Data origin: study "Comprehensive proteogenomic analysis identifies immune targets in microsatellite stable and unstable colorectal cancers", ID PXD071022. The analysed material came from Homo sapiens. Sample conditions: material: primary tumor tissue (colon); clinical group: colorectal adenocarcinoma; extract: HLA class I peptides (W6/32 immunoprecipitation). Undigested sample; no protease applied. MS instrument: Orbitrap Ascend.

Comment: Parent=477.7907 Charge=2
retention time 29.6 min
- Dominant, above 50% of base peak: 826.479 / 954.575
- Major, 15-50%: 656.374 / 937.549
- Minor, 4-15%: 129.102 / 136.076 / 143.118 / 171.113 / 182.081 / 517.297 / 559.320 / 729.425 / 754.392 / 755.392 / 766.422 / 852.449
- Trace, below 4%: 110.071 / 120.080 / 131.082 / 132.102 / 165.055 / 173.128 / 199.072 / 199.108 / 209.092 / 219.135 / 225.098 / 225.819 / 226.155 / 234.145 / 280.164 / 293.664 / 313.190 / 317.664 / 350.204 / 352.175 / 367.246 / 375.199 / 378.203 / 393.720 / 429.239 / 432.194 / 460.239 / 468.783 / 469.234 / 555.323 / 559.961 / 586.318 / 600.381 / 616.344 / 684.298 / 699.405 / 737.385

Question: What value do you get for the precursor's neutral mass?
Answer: Neutral mass = 2 × (m/z − 1.00728) = 953.567 Da.

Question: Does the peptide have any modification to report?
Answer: Nope.

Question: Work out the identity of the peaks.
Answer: 132.102 -> y1; 219.135 -> y2; 460.239 -> y5; 616.344 -> y6; 729.425 -> y7; 826.479 -> y8; 226.155 -> b2; 468.783 -> p-H2O++; 954.575 -> p; 367.246 -> PLR internal

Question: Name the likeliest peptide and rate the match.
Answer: KPLRPGSSL (0.99)

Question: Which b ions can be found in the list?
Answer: b2.

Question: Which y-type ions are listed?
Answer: y1, y2, y5, y6, y7 and y8.

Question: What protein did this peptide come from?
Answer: Heparanase (HPSE, Q9Y251), residues 514 to 522.

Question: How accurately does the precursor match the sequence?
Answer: Theoretical m/z = 477.7902, thus error = +1.1 ppm.